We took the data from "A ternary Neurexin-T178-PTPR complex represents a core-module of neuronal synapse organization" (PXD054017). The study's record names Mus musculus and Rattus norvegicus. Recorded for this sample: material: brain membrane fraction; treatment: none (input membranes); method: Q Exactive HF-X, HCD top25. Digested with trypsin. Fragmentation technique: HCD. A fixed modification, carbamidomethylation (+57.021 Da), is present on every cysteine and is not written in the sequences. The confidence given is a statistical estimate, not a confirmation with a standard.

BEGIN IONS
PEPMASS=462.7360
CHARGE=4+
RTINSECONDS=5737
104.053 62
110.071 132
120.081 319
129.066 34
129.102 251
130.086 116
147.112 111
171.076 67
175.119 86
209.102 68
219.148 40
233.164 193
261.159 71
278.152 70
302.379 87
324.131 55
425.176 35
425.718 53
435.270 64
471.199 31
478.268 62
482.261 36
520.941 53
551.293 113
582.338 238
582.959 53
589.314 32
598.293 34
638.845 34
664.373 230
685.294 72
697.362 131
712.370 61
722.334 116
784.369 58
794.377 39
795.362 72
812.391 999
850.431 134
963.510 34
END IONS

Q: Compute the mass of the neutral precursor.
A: 1846.915 Da, from (m/z − 1.00728) × 4.

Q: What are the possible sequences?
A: TDAHFVDVIKEDSLMK
Estimated probability: 0.99
Next best: none

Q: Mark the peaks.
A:
Imm-M 104.053
Imm-H 110.071
Imm-F 120.081
y1-H2O 129.102
y1-NH3 130.086
y1 147.112
y2 278.152
int DAH 324.131
b4 425.176
y7 2+ 425.718
int DAHF 471.199
y4 478.268
y8 2+ 482.261
y13 3+ 520.941
y15 3+ 582.959
y10 2+ 589.314
y11 2+ 638.845
y12 2+ 712.370
y6 722.334
y7 850.431
y8 963.510

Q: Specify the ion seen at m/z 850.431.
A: m/z 850.431: y7, the last 7 residues (KEDSLMK), charge 1+.

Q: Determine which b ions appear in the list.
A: b4.

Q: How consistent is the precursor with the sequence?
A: The error is +0.8 ppm relative to the theoretical m/z of 462.7357.

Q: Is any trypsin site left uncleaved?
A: 1 in total, after K10.